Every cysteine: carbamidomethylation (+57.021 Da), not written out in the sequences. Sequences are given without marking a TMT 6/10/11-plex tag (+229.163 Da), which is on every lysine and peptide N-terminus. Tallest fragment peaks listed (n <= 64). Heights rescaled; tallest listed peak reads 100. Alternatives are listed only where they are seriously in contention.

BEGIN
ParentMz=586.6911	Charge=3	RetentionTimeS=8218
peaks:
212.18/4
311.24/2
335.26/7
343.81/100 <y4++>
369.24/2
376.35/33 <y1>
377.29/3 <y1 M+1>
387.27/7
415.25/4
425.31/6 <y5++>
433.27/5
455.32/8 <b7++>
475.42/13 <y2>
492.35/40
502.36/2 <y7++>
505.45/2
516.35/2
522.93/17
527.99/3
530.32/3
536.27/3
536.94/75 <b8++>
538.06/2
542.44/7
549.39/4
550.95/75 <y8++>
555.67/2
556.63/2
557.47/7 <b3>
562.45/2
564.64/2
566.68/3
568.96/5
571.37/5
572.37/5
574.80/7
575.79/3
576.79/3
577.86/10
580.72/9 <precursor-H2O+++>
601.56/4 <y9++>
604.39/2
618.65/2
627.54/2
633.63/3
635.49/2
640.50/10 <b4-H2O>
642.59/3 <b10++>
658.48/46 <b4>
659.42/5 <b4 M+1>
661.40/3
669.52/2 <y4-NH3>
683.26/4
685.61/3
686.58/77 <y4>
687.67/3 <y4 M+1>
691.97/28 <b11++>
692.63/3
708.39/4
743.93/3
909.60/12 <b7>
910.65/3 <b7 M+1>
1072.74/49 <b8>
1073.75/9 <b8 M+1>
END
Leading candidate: TLITPPGYPNVK
Estimated confidence: almost certain, 99%
Modified residues: only the fixed ones
Explained intensity: 75%
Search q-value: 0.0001
Protein: Lethal(3)malignant brain tumor-like protein 3 (L3MBTL3, Q96JM7)
Protein positions: 435-446
Stretches of unproven order: T1-I3, P6-G7, P9-N10

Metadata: The sample was taken from Homo sapiens. Experimental condition: run type: fraction series; strain: Jurkat; material: cells; health: T-cell acute lymphoblastic leukemia cell line; time: 4 hours; tmt channels: vehicle (DMSO) x3, ALV1 1 µM, ALV2 1 µM; fraction: 19. Protease: trypsin. Spectra from Orbitrap Fusion Lumos, fragmentation method CID. Fragments were measured at unit resolution, so match them within 0.5 m/z.